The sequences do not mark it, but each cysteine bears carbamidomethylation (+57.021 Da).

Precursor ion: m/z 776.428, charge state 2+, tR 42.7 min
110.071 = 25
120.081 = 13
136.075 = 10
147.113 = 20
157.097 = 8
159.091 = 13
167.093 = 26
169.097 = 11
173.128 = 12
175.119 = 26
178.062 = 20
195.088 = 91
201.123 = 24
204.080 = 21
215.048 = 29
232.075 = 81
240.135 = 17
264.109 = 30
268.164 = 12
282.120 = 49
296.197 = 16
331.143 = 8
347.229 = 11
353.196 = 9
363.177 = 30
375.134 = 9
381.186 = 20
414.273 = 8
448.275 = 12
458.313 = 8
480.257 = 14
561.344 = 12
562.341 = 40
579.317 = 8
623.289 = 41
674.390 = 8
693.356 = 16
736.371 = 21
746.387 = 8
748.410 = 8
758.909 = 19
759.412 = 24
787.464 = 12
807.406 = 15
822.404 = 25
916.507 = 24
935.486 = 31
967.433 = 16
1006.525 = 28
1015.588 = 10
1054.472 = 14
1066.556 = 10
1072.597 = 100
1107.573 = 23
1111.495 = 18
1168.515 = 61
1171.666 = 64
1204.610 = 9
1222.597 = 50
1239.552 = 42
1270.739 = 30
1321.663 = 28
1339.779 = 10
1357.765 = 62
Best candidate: GHSVVGVEISELGIR, probability 0.99
Chemical formula: C67H114N20O22
Matched intensity: 42%
Source protein: Thiopurine S-methyltransferase (TPMT, Q17QQ2)
Protein positions: 83-97
Species: Bos taurus
Observed mass: 1550.841 Da
Peak annotations: 110.071 [H immonium], 157.097 [internal-VG], 167.093 [a2], 175.119 [y1], 195.088 [b2], 264.109 [b3-H2O], 282.120 [b3], 353.196 [a4], 363.177 [b4-H2O], 381.186 [b4], 458.313 [y4], 480.257 [b5], 674.390 [y6], 787.464 [y7], 916.507 [y8], 1015.588 [y9], 1072.597 [y10], 1171.666 [y11], 1270.739 [y12], 1339.779 [y13-H2O], 1357.765 [y13]
Probable co-eluting peptide: ISIAGGSCAIGGGYGGR, 2+, precursor 776.88. Ions: 201.123 [b2], 623.289 [y7], 736.371 [y8], 807.406 [y9], 1054.472 [y11], 1111.495 [y12], 1168.515 [y13], 1239.552 [y14]

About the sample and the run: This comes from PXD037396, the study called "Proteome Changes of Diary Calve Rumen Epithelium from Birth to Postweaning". Organism: Bos taurus. Sample conditions: strain: Holstein; material: rumen epithelium. Proteolysis: trypsin. Setup: Q Exactive HF, HCD.